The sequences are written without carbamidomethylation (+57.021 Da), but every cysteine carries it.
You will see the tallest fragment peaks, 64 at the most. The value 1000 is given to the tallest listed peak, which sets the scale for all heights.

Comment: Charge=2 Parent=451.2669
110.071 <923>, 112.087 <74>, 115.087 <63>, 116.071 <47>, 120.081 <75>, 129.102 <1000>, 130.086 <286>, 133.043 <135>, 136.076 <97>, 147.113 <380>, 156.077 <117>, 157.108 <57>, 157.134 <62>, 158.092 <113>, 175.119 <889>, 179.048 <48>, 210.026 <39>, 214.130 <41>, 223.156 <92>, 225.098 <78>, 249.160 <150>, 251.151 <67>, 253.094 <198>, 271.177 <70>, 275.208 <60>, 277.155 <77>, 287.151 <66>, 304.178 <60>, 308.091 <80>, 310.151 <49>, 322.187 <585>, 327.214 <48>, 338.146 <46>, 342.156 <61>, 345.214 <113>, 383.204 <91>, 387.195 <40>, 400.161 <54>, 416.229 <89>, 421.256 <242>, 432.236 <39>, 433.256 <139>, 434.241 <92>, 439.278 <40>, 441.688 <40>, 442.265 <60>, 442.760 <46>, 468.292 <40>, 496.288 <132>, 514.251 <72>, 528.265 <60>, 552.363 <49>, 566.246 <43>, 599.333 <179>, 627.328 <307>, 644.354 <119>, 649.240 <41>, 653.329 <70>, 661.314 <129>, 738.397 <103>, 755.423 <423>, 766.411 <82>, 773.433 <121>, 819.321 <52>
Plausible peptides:
- RPEIMKK: 95%
Mods: none
Backbone bonds with an ion: 4 of 6
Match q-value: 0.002
Peak annotations:
112.087: immonium R-NH3
129.102: y1-H2O
130.086: y1-NH3
147.113: y1
275.208: y2
383.204: b3
442.265: precursor-H2O²⁺
468.292: a4
496.288: b4
599.333: a5
627.328: b5
738.397: b6-NH3
755.423: b6

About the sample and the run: The peptides come from proteins digested with trypsin. The spectra come from Orbitrap Exploris 480, and fragmentation was by HCD.